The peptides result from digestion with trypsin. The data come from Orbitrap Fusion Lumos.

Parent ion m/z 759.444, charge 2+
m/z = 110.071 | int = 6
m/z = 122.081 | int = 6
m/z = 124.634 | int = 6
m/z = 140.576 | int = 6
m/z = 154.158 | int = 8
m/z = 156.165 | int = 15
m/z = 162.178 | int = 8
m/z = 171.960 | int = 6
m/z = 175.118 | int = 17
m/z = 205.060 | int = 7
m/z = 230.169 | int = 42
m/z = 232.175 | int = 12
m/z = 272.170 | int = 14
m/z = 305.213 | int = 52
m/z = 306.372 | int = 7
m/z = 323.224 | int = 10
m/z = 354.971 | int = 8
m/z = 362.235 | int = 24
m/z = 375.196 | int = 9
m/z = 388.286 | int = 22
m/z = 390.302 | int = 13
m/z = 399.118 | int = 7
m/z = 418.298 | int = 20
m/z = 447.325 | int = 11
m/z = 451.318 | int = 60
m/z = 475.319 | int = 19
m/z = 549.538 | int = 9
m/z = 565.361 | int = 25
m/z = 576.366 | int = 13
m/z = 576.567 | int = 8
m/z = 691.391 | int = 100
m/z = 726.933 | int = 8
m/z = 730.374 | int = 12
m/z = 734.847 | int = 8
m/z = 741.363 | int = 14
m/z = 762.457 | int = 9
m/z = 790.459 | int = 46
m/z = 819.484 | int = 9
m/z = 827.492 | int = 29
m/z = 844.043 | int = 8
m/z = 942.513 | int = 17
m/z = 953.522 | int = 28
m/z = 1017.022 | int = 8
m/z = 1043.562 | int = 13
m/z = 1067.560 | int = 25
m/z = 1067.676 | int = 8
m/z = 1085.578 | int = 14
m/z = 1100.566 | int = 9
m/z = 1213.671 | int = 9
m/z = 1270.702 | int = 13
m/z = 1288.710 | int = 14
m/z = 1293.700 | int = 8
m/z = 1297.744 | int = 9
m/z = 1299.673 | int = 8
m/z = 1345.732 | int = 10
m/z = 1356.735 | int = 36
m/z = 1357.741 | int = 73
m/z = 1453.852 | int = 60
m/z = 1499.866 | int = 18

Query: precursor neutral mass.
Using (m/z − 1.00728) × 2, the mass is 1516.873 Da.

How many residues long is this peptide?
Number of residues: 8.

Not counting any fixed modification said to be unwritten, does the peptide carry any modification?
Yes. What should be reported: a TMTpro tag on the N-terminus and a TMTpro tag on K8.

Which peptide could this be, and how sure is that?
  [TMTpro]-GLTDVYNK[TMTpro]: 0.99

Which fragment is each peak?
305.213 tag ion, 362.235 b1, 447.325 a2, 451.318 y1, 475.319 b2, 565.361 y2, 576.366 b3, 691.391 b4, 790.459 b5, 827.492 y4, 942.513 y5, 953.522 b6, 1043.562 y6, 1067.560 b7

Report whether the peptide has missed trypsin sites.
No, none.